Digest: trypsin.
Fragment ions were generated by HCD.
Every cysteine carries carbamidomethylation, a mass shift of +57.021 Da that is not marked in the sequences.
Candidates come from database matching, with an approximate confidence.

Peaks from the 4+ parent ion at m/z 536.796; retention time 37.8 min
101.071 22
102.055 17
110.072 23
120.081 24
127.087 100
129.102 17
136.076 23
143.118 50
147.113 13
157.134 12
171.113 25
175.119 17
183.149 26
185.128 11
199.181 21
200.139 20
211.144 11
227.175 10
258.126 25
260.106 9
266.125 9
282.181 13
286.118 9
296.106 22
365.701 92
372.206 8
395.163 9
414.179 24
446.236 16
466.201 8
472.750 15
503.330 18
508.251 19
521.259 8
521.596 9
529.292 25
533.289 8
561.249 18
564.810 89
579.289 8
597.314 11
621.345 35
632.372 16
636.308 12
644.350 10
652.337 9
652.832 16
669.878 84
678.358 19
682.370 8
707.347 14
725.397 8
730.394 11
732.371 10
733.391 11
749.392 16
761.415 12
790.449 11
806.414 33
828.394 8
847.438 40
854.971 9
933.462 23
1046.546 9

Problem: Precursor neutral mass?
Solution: Applying (m/z − 1.00728) × 4 yields 2143.155 Da.

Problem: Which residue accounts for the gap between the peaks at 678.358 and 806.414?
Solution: Gap: 128.056 | Match: glutamine (Q) | Residue mass: 128.059

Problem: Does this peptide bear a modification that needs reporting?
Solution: None to report.

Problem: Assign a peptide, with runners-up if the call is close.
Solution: VAAGHELQPLAIVDQRPSSR
Estimated confidence: confident, 99%

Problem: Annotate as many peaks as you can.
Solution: y6 2+ 365.701; y10 2+ 564.810; y12 2+ 669.878; a2 143.118; b8 806.414; PL-CO internal 183.149; b2 171.113; y9 2+ 529.292; immonium H 110.072; immonium Q 101.071; HELQ internal 508.251; b7 678.358; immonium E 102.055; y1 175.119; y4 446.236; y8 2+ 472.750; PLA internal 282.181; LA-CO internal 157.134; PL internal 211.144; y14 2+ 790.449; y6 730.394; LA internal 185.128; y15 2+ 854.971; AGH internal 266.125; y13-NH3 2+ 725.397; y7-NH3 828.394; y19 3+ 682.370

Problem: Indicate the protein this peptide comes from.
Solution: Gap junction alpha-1 protein (Gja1, P23242, Mus musculus), residues 347 to 366.

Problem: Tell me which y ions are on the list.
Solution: y1, y4, y6, y8, y9, y10, y12, y14, y15 and y19.

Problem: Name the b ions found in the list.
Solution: b2, b7 and b8.

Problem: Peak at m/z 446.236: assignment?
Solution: The ion at m/z 446.236 is y4, corresponding to the last 4 residues (PSSR), charge 1+.